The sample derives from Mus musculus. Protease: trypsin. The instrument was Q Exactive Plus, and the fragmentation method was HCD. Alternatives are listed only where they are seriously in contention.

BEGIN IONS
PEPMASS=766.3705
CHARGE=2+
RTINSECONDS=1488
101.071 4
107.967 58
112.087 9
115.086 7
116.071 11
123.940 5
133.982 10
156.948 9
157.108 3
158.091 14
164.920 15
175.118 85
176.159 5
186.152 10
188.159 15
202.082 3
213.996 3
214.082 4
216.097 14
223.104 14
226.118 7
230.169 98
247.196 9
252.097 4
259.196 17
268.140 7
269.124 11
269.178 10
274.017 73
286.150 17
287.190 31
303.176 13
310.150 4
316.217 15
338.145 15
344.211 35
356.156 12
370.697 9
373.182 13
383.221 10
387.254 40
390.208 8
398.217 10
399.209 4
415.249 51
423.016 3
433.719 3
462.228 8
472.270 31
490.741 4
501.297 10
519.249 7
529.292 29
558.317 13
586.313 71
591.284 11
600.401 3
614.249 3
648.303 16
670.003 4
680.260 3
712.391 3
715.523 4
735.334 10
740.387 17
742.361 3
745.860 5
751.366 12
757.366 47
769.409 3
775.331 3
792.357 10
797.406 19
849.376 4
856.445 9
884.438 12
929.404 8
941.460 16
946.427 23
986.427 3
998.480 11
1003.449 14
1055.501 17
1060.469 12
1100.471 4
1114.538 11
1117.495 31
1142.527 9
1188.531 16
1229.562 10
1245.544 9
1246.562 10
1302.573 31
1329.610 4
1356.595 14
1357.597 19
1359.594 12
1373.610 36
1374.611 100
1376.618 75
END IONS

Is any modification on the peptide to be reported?
Yes, modified as follows: a TMT 6/10/11-plex tag on the N-terminus.

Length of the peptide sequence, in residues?
Number of residues: 17.

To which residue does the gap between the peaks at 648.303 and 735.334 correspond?
A gap of 87.031 fits serine (S), residue mass 87.032.

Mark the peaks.
101.071  immonium Q
112.087  immonium R-NH3
157.108  y1-H2O
158.091  y1-NH3
175.118  y1
202.082  int(GGS)
216.097  int(SQ)
230.169  tag ion
259.196  a1
269.124  int(GGGP)
286.150  y2-NH3
287.190  b1
303.176  y2
316.217  a2
344.211  b2
356.156  int(PGGSG)
373.182  y3-NH3
387.254  a3
390.208  y3
415.249  b3
472.270  b4
501.297  a5
529.292  b5
558.317  a6
586.313  b6
591.284  y6
648.303  y7
712.391  a8
735.334  y8
740.387  b8
757.366  precursor-H2O++
769.409  a9
775.331  y9-NH3
792.357  y9
797.406  b9
849.376  y10
856.445  a10
884.438  b10
929.404  y11-NH3
941.460  b11
946.427  y11
986.427  y12-NH3
998.480  b12
1003.449  y12
1055.501  b13
1060.469  y13
1100.471  y14-NH3
1114.538  a14
1117.495  y14
1142.527  b14
1188.531  y15
1229.562  b15
1245.544  y16

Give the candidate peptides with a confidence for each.
(tmt)-GGAGGGPGGSGGGSSQR - 99%